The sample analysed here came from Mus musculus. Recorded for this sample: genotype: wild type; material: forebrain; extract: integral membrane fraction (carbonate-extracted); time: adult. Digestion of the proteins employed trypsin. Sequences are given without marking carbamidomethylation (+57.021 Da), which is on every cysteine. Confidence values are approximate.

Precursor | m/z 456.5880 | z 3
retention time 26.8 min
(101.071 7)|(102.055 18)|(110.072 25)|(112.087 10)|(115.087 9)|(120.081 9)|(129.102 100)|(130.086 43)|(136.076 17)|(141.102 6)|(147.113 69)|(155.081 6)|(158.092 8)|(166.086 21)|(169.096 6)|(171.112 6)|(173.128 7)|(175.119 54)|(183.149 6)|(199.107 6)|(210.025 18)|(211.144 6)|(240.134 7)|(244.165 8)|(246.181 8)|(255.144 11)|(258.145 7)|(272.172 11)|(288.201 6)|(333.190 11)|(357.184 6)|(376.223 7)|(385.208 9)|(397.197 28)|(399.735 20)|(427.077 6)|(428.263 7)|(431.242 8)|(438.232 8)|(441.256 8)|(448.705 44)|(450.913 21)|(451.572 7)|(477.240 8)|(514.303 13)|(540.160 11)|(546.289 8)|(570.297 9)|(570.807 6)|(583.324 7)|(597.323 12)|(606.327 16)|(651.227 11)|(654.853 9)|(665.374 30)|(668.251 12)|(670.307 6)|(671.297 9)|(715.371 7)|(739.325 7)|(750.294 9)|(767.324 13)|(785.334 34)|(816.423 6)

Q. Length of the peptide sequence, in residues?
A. Its length is 13 residues.

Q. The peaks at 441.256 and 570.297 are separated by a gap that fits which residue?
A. Gap of 129.041 observed, consistent with residue mass 129.043 for glutamate (E).

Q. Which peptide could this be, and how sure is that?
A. RAAAAEGARPLER
How sure: very high
Also possible: none

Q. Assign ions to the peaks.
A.
102.055: imm(E)
112.087: imm(R-NH3)
158.092: y1-NH3
175.119: y1
399.735: y7^2+
441.256: b5
450.913: precursor-NH3^3+
514.303: y4
570.297: b6
570.807: y11^2+
597.323: b12^2+
606.327: y12^2+